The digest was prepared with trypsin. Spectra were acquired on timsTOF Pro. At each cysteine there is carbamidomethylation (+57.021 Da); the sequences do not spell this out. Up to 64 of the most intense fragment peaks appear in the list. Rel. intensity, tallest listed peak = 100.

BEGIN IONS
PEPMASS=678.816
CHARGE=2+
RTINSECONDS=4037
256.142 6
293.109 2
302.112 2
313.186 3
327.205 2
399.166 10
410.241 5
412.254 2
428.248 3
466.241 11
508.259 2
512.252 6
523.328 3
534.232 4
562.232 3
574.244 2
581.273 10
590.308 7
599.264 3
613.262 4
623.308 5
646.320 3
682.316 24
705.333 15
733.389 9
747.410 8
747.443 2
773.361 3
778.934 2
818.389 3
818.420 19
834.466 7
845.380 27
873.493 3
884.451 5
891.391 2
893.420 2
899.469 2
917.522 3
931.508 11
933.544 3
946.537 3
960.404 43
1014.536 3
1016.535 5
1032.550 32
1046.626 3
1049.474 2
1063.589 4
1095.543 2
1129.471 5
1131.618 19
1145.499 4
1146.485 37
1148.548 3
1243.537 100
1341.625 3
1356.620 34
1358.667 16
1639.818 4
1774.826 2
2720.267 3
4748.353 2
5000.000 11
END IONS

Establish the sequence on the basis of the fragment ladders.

Precursor m/z 678.816, charge 2+, neutral mass 1355.617 Da.

y ladder, starting at 19.018 for water plus a proton, read from the C-terminus:
y? 466.241: +447.223 = a gap (residues unknown)
y? 581.273: +115.032 = D
y? 682.316: +101.043 = T
y? 845.380: +163.064 = Y
y? 960.404: +115.024 = D
y? 1146.485: +186.081 = W
y? 1243.537: +97.052 = P
Taking the last y ion from MH+ leaves 113.09 = L/I

b ladder, read from the N-terminal end, beginning with a proton (1.007):
b? 512.252: +511.245 = a gap (residues unknown)
b? 891.391: +379.139 = a gap (residues unknown)
Difference between MH+ less water and the last b ion: 447.22 = a gap (residues unknown)

Result: LPWDYTD{447.223}, incomplete where a mass is shown. I and L are not distinguished.

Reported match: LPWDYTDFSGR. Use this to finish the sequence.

- FSGR: calculated 447.223, observed 447.223
Total: 1355.615 Da calculated, 1355.617 Da from the precursor.

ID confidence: confident, 99%
Peak labels: 466.241 (y4), 581.273 (y5), 682.316 (y6), 845.380 (y7), 960.404 (y8), 1146.485 (y9), 1243.537 (y10), 512.252 (b4), 891.391 (b7), 613.262 (y10-18^2+), 1356.620 (precursor), 302.112 (int(WD)), 399.166 (int(PWD)), 562.232 (int(PWDY))